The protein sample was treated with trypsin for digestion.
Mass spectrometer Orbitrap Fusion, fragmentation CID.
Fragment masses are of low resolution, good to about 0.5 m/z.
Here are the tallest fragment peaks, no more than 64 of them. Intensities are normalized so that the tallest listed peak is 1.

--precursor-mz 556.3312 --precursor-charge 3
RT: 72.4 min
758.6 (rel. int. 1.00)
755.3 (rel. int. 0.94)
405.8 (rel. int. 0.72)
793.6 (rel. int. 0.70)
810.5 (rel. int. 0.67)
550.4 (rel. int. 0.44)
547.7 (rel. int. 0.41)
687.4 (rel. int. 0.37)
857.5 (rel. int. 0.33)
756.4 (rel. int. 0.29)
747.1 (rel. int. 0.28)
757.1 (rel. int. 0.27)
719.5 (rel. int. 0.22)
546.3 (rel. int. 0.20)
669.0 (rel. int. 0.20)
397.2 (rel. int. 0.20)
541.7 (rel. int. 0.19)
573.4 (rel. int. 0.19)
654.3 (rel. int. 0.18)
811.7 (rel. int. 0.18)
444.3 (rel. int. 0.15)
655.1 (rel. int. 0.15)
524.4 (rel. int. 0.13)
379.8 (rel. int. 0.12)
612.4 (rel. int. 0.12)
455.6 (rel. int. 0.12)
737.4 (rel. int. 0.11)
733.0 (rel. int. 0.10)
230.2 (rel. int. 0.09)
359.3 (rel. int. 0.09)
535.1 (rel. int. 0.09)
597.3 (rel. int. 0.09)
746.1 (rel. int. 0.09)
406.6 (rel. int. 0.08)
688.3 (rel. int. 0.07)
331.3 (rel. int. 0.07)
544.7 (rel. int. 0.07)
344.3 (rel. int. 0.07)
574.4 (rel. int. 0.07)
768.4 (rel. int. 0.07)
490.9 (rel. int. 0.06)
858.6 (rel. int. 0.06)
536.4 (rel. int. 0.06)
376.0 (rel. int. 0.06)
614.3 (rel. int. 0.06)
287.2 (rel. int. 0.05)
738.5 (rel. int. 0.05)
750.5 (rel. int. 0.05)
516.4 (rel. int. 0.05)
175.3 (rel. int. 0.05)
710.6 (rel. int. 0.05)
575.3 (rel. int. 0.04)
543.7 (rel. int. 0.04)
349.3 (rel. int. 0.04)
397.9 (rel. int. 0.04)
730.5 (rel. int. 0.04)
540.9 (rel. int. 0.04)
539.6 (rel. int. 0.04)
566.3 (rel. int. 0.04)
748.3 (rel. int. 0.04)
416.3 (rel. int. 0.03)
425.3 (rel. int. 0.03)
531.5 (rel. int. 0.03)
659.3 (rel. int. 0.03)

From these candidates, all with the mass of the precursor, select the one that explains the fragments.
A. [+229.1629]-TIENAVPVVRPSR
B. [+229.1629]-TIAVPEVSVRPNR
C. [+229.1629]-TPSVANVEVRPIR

Option A. Matching the b and y ions to the spectrum gives 18 for A, 7 for B and 6 for C.

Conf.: 0.99
Ions assigned:
mz,ion
758.6,b5+
405.8,y7++
810.5,y7+
550.4,prec-H2O+++
547.7,y10++
687.4,b4+
857.5,b6+
747.1,b12++
669.0,y12++
573.4,b3+
811.7,y7+ M+1
444.3,b2+
612.4,y11++
455.6,y8++
359.3,y3+
597.3,y5-NH3+
688.3,b4+ M+1
331.3,b1+
574.4,b3+ M+1
490.9,y9++
858.6,b6+ M+1
175.3,y1+
730.5,a5+
416.3,a2+